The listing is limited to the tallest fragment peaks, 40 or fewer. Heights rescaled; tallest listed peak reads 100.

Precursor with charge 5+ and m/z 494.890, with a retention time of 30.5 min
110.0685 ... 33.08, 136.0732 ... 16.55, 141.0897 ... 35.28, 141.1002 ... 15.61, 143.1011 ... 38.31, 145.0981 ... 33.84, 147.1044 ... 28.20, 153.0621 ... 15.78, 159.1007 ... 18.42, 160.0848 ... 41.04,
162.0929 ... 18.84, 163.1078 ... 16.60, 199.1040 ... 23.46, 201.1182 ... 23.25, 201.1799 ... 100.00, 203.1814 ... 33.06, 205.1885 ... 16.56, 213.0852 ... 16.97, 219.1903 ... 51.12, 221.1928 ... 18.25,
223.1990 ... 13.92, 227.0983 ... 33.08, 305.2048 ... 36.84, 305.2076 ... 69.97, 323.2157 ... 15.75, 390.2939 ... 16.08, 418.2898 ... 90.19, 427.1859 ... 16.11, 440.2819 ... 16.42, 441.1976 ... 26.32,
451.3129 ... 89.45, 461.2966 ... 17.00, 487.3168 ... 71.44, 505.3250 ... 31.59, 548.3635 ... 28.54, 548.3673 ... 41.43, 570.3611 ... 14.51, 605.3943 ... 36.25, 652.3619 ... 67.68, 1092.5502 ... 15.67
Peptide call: (itraq8)-ISM(ox)PDVDLELK(itraq8)GPK(itraq8)
Reliability: 80%
Measured neutral mass: 2469.414 Da
Annotated peaks: a(1) (390.29); b(1) (418.29); y(1) (451.31); b(2)-H2O (487.32); b(2) (505.33); y(2) (548.37); y(3) (605.39); b(3) (652.36)

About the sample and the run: Sample organism: Mus musculus. Experimental condition: material: cultured fibroblast cells; time: 24 h treatment; medium: DMEM with 10% fetal bovine serum; mixed in run: normal NIH-3T3 and Ras-transformed NIH-3T3 cells treated with vehicle (DMSO), geldanamycin, PU-H71 or pochoxime A. The peptides result from digestion with trypsin. The mass spectrometer was TripleTOF 5600.